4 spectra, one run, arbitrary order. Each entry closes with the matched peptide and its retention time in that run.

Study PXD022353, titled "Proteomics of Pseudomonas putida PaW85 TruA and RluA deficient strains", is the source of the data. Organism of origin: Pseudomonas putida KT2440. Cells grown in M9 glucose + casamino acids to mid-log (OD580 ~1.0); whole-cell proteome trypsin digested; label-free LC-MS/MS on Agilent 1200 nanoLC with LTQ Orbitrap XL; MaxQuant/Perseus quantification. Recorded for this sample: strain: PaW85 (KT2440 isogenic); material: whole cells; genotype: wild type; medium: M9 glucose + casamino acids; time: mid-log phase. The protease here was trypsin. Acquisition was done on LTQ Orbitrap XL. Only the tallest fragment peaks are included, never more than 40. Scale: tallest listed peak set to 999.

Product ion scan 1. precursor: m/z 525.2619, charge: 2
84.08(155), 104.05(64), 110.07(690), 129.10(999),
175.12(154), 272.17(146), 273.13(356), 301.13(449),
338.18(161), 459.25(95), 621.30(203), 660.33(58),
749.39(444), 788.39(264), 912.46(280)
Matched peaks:
m/z 175.12: y1 +R
m/z 338.18: y2 +Y
m/z 621.30: y5 +GPE
m/z 749.39: y6 +K
m/z 912.46: y7 +Y
m/z 301.13: b2 +HY
m/z 273.13: a2
m/z 84.08: imm K-NH3
m/z 110.07: imm H
Candidate sequences:
  HYKGPEYR: 0.99
Elution time: 33.7 minutes

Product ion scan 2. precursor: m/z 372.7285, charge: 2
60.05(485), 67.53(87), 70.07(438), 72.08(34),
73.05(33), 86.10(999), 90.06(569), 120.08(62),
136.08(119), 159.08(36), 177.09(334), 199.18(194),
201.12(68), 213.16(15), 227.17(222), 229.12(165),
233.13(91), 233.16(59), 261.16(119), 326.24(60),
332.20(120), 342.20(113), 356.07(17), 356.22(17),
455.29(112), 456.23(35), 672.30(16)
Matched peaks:
m/z 90.06: y1 +A
m/z 177.09: y2 +S
m/z 227.17: b2 +LL
m/z 326.24: b3 +V
m/z 455.29: b4 +E
m/z 159.08: y2-H2O
m/z 199.18: a2
m/z 201.12: int LS
m/z 213.16: int LV
m/z 229.12: int VE
m/z 342.20: int LVE
m/z 60.05: imm S
m/z 72.08: imm V
m/z 86.10: imm L/I
Candidate sequences:
  LLVELSA: 0.99
Elution time: 155.5 minutes

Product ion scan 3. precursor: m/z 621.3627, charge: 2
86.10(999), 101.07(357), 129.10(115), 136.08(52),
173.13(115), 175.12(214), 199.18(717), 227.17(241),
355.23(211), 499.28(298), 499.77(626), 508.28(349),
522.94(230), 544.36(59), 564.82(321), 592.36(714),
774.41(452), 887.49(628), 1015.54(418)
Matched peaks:
m/z 175.12: y1 +R
m/z 544.36: y4 +QKI
m/z 774.41: y6 +DD
m/z 887.49: y7 +I
m/z 1015.54: y8 +Q
m/z 508.28: y8 2+
m/z 564.82: y9 2+ +L
m/z 227.17: b2 +IL
m/z 355.23: b3 +Q
m/z 499.28: y8-H2O 2+
m/z 499.77: y8-NH3 2+
m/z 199.18: a2
m/z 86.10: imm L/I
m/z 101.07: imm Q
Candidate sequences:
  ILQIDDQKIR: 0.99
Elution time: 88.3 minutes

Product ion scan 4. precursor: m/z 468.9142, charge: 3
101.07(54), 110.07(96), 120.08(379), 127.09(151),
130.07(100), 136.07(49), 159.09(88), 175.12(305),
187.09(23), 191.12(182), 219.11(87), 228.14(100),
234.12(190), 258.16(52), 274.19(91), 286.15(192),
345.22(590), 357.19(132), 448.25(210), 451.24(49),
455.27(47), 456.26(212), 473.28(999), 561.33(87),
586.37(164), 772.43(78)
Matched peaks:
m/z 175.12: y1 +R
m/z 274.19: y2 +V
m/z 345.22: y3 +A
m/z 473.28: y4 +Q
m/z 586.37: y5 +L
m/z 772.43: y7 +DA
m/z 451.24: y8 2+ +E
m/z 286.15: b2 +VW
m/z 357.19: b3 +A
m/z 455.27: y4-H2O
m/z 456.26: y4-NH3
m/z 258.16: a2
m/z 191.12: int AF-CO
m/z 219.11: int AF
m/z 101.07: imm Q
m/z 120.08: imm F
m/z 159.09: imm W
Candidate sequences:
  VWAFEDALQAVR: 0.99
Elution time: 208.4 minutes